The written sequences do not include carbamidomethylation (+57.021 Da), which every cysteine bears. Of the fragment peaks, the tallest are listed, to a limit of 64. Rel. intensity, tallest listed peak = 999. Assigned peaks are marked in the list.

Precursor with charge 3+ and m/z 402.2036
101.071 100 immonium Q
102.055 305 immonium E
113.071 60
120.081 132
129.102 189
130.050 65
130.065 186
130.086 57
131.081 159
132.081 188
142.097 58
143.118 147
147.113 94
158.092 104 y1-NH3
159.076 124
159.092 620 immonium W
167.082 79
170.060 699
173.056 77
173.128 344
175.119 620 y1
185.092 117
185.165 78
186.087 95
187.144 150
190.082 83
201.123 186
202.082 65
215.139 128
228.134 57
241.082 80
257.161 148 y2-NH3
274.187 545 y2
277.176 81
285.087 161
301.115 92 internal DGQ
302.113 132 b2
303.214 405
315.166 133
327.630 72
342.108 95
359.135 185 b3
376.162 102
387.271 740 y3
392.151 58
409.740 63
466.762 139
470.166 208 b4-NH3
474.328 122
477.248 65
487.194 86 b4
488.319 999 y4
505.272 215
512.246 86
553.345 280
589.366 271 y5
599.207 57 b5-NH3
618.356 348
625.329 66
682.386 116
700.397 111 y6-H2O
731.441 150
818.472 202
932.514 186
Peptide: WDGQETTLVR [very high, 99%]
Modified residues: none; Chemical formula: C52H81N15O18; Calculated mass: 1203.5884 Da; Precursor error: +0.5 ppm; Share of listed intensity explained: 44%; Cleavages seen: 8 of 9; Source protein: Fatty acid-binding protein, heart (FABP3, P05413); Residues: 98-107; Taxon: Homo sapiens; Residues whose order the peaks leave open: W1-D2

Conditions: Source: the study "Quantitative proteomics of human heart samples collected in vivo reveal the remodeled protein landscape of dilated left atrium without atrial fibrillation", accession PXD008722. The sample derives from Homo sapiens. Conditions of this sample: material: right atrium biopsy; clinical group: mitral valve regurgitation; fraction: 10. Digestion of the proteins employed trypsin. The instrument was Q Exactive, and the fragmentation method was HCD.